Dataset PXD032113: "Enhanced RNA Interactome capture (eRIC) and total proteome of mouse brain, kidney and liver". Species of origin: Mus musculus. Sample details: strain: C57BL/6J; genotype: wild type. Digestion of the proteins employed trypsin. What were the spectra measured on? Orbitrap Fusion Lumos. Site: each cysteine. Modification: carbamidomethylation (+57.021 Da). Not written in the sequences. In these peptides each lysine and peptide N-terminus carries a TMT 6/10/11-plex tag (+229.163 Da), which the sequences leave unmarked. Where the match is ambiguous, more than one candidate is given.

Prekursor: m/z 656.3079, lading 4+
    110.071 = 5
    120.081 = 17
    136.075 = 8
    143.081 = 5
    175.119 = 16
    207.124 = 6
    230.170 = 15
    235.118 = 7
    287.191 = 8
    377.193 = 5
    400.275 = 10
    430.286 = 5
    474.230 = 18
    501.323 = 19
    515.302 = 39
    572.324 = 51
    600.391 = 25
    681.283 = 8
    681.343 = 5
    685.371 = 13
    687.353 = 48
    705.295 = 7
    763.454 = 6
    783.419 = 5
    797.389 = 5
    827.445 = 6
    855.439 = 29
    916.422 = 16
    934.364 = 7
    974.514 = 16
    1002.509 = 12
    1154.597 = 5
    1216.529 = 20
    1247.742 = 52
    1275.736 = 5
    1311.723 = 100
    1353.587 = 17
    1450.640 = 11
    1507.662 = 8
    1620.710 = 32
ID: GLDGP(ox)P(ox)GFP(ox)GPHGQDGGDGRP(ox)GER - more likely than not
Precursor neutral mass: 2621.202 Da
Fragment matches: y_1 = 175.119, y_4 = 474.230, y_6 = 687.353, y_9 = 916.422, y_12 = 1216.529, y_13 = 1353.587, y_14 = 1450.640, y_15 = 1507.662, y_16 = 1620.710, b_1 = 287.191, b_2 = 400.275, b_3 = 515.302, b_4 = 572.324, b_5 = 685.371, b_7 = 855.439, b_8 = 1002.509, a_7 = 827.445, a_8 = 974.514, int(PH-28) = 207.124, int(PH) = 235.118, imm H = 110.071, imm F = 120.081, whole tag = 230.170